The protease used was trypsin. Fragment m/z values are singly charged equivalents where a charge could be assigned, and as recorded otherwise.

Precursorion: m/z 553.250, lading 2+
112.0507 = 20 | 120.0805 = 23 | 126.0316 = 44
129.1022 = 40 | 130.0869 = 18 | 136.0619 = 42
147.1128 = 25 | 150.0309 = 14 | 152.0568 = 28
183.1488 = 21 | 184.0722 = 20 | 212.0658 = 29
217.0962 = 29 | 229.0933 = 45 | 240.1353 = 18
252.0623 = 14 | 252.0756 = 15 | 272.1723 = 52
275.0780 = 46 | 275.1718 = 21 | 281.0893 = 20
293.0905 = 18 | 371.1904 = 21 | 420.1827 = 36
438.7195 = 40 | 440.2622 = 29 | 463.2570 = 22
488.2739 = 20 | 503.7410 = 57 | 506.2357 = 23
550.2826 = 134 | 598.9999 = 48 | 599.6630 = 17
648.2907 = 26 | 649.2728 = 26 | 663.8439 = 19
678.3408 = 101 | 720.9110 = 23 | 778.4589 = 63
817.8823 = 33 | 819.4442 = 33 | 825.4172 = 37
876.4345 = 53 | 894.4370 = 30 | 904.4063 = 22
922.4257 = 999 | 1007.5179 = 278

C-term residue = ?
K, that is, lysine.

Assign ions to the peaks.
147.11 -> y1 | 275.17 -> y2 | 550.28 -> y5 | 678.34 -> y6 | 825.42 -> y7 | 281.09 -> b2 | 129.10 -> y1-H2O | 130.09 -> y1-NH3 | 894.44 -> y8-H3PO4 | 120.08 -> imm. F

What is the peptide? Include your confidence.
1) LS[+79.9663]FQSSTQK: 99%

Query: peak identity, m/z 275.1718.
That peak, m/z 275.1718, is y2: the last 2 residues (QK), charge 1+.

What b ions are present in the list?
b2.

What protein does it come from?
Inositol hexakisphosphate and diphosphoinositol-pentakisphosphate kinase (A0A913XAL8), residues 1317 to 1325.

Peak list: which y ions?
y1, y2, y5, y6 and y7.